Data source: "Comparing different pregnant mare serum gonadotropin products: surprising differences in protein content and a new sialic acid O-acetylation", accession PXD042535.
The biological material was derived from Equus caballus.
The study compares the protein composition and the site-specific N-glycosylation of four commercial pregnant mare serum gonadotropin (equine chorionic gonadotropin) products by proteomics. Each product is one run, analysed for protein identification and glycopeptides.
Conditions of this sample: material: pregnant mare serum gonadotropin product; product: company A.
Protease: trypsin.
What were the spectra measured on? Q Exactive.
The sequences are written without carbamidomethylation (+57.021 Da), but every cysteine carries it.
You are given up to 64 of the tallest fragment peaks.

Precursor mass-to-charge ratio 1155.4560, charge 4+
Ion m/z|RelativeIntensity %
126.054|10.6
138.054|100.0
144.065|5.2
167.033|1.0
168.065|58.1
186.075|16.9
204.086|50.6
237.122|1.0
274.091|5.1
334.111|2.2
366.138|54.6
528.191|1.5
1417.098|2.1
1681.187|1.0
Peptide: none found